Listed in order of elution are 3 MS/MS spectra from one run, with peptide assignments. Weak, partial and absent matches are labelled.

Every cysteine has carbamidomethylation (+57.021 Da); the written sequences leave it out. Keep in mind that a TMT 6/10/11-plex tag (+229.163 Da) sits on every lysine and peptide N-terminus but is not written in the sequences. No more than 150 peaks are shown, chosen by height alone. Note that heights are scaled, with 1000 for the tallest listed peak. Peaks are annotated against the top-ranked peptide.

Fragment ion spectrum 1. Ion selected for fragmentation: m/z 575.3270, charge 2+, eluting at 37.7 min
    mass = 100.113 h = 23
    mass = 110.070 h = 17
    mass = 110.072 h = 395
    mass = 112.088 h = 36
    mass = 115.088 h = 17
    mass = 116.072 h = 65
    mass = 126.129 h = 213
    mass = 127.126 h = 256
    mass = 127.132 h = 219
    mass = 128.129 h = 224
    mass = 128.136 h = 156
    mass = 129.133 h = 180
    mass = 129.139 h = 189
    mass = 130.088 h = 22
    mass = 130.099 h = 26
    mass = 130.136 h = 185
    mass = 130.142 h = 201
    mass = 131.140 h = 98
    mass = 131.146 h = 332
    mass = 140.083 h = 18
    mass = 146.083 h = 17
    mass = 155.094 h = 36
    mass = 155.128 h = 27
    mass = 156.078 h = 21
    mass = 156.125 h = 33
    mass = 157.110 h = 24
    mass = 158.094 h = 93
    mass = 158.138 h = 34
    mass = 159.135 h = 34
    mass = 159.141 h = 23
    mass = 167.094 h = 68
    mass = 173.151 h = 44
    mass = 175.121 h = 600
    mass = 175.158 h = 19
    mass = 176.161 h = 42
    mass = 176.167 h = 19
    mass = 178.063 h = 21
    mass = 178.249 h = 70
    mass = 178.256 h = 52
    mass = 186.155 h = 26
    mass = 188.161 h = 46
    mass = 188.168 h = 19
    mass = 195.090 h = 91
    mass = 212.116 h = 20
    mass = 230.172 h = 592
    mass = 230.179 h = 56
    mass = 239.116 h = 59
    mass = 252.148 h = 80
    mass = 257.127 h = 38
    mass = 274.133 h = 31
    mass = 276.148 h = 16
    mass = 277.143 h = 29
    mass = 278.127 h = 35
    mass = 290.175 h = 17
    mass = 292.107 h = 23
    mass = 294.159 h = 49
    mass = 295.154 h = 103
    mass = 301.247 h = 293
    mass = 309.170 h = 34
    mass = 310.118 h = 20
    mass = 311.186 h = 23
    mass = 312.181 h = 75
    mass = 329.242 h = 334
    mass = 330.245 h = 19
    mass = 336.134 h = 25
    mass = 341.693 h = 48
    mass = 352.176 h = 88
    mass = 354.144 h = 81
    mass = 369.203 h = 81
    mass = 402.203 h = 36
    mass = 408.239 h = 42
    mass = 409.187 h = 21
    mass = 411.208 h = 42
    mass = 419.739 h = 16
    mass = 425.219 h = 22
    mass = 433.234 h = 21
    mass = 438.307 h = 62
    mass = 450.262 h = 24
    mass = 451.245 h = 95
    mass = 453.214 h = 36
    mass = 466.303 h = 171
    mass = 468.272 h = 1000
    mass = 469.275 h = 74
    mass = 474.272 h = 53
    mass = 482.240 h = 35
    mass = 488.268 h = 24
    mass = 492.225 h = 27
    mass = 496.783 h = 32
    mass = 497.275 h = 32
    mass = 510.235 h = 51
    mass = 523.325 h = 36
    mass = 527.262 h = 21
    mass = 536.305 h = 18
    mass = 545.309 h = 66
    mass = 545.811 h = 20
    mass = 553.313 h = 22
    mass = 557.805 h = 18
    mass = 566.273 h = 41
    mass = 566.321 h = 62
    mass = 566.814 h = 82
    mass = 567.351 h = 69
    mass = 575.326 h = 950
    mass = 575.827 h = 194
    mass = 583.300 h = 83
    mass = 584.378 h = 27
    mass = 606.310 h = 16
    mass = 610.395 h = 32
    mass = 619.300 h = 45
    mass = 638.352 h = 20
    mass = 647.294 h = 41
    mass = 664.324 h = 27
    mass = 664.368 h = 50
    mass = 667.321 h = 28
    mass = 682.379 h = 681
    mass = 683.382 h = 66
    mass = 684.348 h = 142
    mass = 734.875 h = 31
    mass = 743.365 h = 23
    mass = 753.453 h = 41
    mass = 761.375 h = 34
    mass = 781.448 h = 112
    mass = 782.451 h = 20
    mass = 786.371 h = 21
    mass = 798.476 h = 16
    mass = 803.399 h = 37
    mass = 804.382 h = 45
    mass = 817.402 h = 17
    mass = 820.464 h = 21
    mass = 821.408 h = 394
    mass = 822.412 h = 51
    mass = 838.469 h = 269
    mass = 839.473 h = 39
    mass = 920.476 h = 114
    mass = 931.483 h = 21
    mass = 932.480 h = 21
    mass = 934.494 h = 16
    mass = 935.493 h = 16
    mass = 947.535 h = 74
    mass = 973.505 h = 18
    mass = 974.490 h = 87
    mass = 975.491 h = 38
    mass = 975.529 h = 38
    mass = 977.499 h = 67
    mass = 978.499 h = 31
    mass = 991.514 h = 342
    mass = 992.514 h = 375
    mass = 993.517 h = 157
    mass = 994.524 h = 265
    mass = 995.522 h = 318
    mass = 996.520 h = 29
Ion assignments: {"175.121": "y1 +R", "312.181": "y2 +H", "369.203": "y3 +G", "468.272": "y4 +V", "583.300": "y5 +D", "684.348": "y6 +T", "821.408": "y7 +H", "411.208": "y7²⁺", "329.242": "b1 +V", "466.303": "b2 +H", "567.351": "b3 +T", "682.379": "b4 +D", "341.693": "b4²⁺", "781.448": "b5 +V", "838.469": "b6 +G", "419.739": "b6²⁺", "975.529": "b7 +H", "488.268": "b7²⁺", "157.110": "y1-H2O", "158.094": "y1-NH3", "295.154": "y2-NH3", "352.176": "y3-NH3", "450.262": "y4-H2O", "451.245": "y4-NH3", "566.273": "y5-NH3", "667.321": "y6-NH3", "803.399": "y7-H2O", "804.382": "y7-NH3", "402.203": "y7-H2O²⁺", "664.368": "b4-H2O", "820.464": "b6-H2O", "301.247": "a1", "438.307": "a2", "753.453": "a5", "947.535": "a7", "566.321": "p-H2O²⁺", "566.814": "p-NH3²⁺", "575.326": "p²⁺", "167.094": "GH-CO internal", "195.090": "GH internal", "239.116": "HT internal", "294.159": "VGH internal", "336.134": "HTD-H2O internal", "354.144": "HTD internal", "409.187": "DVGH internal", "453.214": "HTDV internal", "110.072": "imm. H", "112.088": "imm. R-NH3", "230.172": "tag ion", "126.129": "tag reporter", "127.126": "tag reporter", "127.132": "tag reporter", "128.129": "tag reporter", "128.136": "tag reporter", "129.133": "tag reporter", "129.139": "tag reporter", "130.136": "tag reporter", "130.142": "tag reporter", "131.140": "tag reporter", "131.146": "tag reporter", "330.245": "b1 iso1", "469.275": "y4 iso1", "575.827": "p²⁺ iso1", "683.382": "b4 iso1", "782.451": "b5 iso1", "822.412": "y7 iso1", "839.473": "b6 iso1"}
First choice: VHTDVGHR
Match probability: 99%

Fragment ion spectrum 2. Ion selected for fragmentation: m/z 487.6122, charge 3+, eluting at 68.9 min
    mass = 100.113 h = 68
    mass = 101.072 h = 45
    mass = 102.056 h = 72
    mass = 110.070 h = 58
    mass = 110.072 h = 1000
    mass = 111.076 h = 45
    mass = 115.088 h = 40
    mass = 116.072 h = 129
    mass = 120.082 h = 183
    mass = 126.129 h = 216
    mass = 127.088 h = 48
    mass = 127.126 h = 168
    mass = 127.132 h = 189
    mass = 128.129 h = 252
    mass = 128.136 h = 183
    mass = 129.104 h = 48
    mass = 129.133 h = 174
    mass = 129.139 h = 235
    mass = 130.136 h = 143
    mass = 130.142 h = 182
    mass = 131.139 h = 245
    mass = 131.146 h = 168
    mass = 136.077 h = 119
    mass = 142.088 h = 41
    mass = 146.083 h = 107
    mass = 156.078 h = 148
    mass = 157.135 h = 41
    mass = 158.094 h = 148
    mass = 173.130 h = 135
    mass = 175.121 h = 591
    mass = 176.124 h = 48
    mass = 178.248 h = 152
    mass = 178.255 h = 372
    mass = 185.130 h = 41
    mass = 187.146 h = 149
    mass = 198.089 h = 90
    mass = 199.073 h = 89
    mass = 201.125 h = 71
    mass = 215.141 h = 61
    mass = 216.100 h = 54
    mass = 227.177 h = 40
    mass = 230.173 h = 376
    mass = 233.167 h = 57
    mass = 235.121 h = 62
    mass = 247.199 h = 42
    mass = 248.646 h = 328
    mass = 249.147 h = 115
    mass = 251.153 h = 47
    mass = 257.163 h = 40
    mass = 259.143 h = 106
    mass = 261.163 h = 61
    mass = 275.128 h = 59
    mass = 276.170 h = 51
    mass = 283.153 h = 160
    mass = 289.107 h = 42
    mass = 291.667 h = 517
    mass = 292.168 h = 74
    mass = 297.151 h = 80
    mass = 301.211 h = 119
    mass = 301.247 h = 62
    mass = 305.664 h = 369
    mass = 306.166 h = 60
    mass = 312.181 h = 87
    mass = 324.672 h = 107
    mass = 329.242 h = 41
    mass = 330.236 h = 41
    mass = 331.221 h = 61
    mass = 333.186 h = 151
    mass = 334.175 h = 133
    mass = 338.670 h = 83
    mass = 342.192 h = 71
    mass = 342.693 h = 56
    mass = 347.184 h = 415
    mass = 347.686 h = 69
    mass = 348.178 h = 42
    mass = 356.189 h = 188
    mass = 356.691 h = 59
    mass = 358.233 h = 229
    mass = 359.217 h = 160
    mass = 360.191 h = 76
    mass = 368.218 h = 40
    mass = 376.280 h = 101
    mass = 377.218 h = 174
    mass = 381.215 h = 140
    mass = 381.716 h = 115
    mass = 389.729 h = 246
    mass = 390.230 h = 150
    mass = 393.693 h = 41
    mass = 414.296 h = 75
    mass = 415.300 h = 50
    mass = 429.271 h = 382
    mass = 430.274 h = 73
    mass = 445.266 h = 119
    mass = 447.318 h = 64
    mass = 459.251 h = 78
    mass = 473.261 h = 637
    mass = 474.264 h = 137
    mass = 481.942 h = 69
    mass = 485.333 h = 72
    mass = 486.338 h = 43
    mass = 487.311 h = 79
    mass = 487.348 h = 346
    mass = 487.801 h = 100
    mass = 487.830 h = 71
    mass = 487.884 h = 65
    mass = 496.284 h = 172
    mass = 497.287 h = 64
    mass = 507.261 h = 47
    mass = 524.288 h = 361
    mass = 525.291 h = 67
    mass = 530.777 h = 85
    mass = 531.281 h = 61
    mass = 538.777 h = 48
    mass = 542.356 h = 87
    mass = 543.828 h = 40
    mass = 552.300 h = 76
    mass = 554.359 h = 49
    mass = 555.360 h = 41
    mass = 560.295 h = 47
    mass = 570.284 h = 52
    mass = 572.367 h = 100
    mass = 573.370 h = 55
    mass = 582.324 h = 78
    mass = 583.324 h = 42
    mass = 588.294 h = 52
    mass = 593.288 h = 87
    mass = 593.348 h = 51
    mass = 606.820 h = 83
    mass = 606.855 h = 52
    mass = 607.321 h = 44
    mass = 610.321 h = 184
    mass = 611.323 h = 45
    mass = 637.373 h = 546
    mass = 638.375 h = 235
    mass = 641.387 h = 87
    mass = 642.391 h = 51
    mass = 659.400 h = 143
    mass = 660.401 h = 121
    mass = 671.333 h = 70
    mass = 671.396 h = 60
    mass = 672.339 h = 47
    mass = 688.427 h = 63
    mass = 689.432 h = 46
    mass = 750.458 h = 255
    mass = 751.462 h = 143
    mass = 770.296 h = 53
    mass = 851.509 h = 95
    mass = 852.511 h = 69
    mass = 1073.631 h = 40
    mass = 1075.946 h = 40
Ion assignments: {"175.121": "y1 +R", "276.170": "y2 +T", "377.218": "y3 +T", "524.288": "y4 +F", "637.373": "y5 +L", "750.458": "y6 +I", "851.509": "y7 +T", "359.217": "b1 +E", "473.261": "b2 +N", "610.321": "b3 +H", "305.664": "b3²⁺", "356.189": "b4²⁺ +T", "158.094": "y1-NH3", "259.143": "y2-NH3", "360.191": "y3-NH3", "507.261": "y4-NH3", "297.151": "b3-NH3²⁺", "347.184": "b4-H2O²⁺", "331.221": "a1", "445.266": "a2", "582.324": "a3", "187.146": "TI-CO internal", "215.141": "TI internal", "227.177": "IL internal", "233.167": "LF-CO internal", "261.163": "LF internal", "102.056": "imm. E", "110.072": "imm. H", "120.082": "imm. F", "230.173": "tag ion", "126.129": "tag reporter", "127.126": "tag reporter", "127.132": "tag reporter", "128.129": "tag reporter", "128.136": "tag reporter", "129.133": "tag reporter", "129.139": "tag reporter", "130.136": "tag reporter", "130.142": "tag reporter", "131.139": "tag reporter", "131.146": "tag reporter", "111.076": "imm. H iso1", "176.124": "y1 iso1", "306.166": "b3²⁺ iso1", "347.686": "b4-H2O²⁺ iso1", "356.691": "b4²⁺ iso1", "474.264": "b2 iso1", "525.291": "y4 iso1", "583.324": "a3 iso1", "611.323": "b3 iso1", "638.375": "y5 iso1", "751.462": "y6 iso1", "852.511": "y7 iso1"}
First choice: ENHTILFTTR
Match probability: 99%

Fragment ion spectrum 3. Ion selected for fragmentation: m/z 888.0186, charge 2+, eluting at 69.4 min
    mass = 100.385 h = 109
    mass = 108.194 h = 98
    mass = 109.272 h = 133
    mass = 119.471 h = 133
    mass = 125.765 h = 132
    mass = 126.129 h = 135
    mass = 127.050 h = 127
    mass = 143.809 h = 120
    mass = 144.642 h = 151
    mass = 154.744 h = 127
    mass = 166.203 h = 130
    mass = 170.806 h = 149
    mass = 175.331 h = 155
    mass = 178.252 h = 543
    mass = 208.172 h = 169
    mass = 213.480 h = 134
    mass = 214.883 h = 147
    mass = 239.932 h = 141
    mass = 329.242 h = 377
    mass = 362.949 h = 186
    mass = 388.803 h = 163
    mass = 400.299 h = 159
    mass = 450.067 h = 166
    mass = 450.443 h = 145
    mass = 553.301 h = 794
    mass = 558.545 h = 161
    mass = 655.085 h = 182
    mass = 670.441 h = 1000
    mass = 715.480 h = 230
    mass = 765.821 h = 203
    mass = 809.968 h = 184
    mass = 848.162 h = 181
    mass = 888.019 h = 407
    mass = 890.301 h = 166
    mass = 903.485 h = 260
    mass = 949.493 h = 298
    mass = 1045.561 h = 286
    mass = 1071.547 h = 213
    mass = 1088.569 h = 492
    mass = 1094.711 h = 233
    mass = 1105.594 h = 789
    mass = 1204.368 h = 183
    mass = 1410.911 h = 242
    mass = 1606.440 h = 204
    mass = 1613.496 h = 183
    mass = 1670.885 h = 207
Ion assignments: {"1105.594": "y9", "553.301": "y9²⁺", "329.242": "b1 +V", "670.441": "b4 +LLD", "1088.569": "y9-NH3", "126.129": "tag reporter"}
First choice: VLLDPHSRPENLR
Match probability: 60%

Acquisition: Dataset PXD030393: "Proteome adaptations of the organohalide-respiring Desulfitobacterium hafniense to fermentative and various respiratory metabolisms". The analysed material came from Desulfitobacterium hafniense DCB-2. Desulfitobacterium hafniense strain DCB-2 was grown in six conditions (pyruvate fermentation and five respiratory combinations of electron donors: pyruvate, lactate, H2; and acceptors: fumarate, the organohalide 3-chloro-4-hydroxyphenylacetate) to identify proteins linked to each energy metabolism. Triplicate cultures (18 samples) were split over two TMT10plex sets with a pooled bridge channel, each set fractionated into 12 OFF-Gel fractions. Experimental condition: strain: DCB-2; material: cells; extract: OFF-Gel peptide fraction; fraction: 10. Enzyme: trypsin. How were the spectra acquired? On Orbitrap Fusion Lumos, using HCD.